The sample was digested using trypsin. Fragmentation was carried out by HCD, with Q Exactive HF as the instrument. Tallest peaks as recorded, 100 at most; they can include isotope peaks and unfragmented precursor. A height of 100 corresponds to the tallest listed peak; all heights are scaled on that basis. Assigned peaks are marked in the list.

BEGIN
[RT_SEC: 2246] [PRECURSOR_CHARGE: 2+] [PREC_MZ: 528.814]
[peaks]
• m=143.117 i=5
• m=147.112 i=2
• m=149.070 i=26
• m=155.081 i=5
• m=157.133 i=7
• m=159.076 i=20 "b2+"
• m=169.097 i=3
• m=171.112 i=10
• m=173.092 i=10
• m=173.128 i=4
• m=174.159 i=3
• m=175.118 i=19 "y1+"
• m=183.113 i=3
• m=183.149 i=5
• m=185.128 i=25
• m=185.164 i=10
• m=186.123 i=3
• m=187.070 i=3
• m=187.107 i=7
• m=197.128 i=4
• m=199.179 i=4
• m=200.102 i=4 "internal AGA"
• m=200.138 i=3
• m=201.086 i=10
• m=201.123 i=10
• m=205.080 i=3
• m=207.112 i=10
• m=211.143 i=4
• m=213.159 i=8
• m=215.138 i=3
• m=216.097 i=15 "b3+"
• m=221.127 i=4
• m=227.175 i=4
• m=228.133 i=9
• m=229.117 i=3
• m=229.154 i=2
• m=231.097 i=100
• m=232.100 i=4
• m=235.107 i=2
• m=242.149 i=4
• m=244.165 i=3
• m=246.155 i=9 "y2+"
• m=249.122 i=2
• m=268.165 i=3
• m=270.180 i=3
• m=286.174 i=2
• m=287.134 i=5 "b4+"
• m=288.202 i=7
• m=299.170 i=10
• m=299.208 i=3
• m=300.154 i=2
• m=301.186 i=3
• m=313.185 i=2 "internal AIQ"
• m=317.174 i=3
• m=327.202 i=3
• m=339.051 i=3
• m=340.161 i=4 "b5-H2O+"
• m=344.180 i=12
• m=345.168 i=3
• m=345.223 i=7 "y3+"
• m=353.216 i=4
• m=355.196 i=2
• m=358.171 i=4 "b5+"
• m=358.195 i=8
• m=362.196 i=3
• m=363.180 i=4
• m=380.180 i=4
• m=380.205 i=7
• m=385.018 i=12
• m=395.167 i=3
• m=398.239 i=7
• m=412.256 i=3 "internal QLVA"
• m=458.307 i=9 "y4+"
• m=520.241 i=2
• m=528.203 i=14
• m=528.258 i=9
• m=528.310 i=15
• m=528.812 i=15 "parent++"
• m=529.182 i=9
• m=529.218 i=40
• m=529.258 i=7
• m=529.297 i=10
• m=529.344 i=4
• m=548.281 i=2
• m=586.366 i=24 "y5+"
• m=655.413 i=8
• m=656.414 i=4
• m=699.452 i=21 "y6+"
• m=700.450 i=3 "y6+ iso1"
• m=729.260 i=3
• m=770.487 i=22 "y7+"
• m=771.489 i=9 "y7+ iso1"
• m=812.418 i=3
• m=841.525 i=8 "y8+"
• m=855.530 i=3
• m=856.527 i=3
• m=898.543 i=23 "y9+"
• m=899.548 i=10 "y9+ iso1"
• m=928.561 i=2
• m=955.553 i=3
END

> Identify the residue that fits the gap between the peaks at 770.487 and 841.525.
Taking the difference yields 71.038, in agreement with alanine (A), residue mass 71.037.

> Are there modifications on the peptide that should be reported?
Nope.

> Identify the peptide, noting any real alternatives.
SAGAAIQLVAR (near certain, 99%)

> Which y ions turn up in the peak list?
y1, y2, y3, y4, y5, y6, y7, y8 and y9.

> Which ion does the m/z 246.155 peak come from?
The peak at m/z 246.155 comes from y2+, that is, the last 2 residues (AR), charge 1+.